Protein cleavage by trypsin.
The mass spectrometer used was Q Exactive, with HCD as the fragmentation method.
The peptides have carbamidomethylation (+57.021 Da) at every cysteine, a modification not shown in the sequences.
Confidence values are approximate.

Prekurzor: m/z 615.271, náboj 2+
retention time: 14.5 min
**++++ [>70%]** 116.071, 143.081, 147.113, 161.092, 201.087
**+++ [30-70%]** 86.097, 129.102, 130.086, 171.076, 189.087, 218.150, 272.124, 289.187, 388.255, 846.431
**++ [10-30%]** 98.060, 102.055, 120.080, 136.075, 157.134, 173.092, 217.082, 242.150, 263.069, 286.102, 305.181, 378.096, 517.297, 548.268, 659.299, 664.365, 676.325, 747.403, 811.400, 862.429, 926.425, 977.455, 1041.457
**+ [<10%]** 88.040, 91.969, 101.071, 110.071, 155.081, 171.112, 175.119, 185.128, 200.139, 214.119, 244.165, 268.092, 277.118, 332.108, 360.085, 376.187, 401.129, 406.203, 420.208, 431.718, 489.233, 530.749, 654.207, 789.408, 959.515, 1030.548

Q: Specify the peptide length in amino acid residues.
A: Residue count: 11.

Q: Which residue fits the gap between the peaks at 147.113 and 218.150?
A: That is a gap of 71.037, so it matches alanine (A) (residue mass 71.037).

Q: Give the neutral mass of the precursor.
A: It is 1228.527 Da, since (m/z − 1.00728) × 2 gives that value.

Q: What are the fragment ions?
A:
88.040,imm D
102.055,imm E
120.080,imm F
129.102,y1-H2O
130.086,y1-NH3
147.113,y1
161.092,a2
171.076,b2-H2O
189.087,b2
200.139,y2-H2O
218.150,y2
242.150,int. VAA
286.102,b3-H2O
289.187,y3
332.108,int. TDD
376.187,int. FEV
378.096,int. DDM(+15.99)
388.255,y4
401.129,b4-H2O
406.203,y7²⁺
517.297,y5
664.365,y6
747.403,y7-CH4SO
811.400,y7
862.429,y8-CH4SO
926.425,y8
977.455,y9-CH4SO
1041.457,y9

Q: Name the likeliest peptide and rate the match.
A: STDDM(+15.99)FEVAAK
Reliability: confident

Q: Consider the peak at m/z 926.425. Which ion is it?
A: The peak at m/z 926.425 belongs to y8, i.e. the last 8 residues (DMFEVAAK), charge 1+.